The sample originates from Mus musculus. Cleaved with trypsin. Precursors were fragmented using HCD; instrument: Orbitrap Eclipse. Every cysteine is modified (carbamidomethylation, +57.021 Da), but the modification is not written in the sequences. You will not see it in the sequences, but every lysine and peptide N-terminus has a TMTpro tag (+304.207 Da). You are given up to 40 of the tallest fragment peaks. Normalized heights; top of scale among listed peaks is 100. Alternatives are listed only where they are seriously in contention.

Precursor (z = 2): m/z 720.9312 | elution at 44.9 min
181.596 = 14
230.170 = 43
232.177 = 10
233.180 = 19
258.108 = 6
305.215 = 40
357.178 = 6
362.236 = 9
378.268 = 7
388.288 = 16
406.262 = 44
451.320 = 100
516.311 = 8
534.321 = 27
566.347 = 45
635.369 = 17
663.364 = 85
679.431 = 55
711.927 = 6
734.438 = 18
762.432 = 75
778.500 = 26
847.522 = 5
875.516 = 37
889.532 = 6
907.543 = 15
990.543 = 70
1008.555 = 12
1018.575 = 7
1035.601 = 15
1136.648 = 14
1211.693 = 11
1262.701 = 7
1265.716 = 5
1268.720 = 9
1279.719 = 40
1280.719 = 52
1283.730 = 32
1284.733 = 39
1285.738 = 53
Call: TQEVLDK (confidence 99%)
Mods: only the fixed ones | Chemical formula: C51[13C]14H111N11[15N]4O20 | Monoisotopic mass: 1439.8481 Da | Share of listed intensity explained: 65% | Bond coverage: 6 of 6 | From protein: Long-chain-fatty-acid--CoA ligase 5 (Acsl5, Q8JZR0) | Protein positions: 511-517 | Residues the ladder does not order: none
Peaks accounted for: 258.108 int QE | 305.215 tag ion | 357.178 int QEV | 378.268 a1 | 406.262 b1 | 451.320 y1 | 516.311 b2-H2O | 534.321 b2 | 566.347 y2 | 635.369 a3 | 663.364 b3 | 679.431 y3 | 711.927 p-H2O²⁺ | 734.438 a4 | 762.432 b4 | 778.500 y4 | 847.522 a5 | 875.516 b5 | 889.532 y5-H2O | 907.543 y5 | 990.543 b6 | 1018.575 y6-NH3 | 1035.601 y6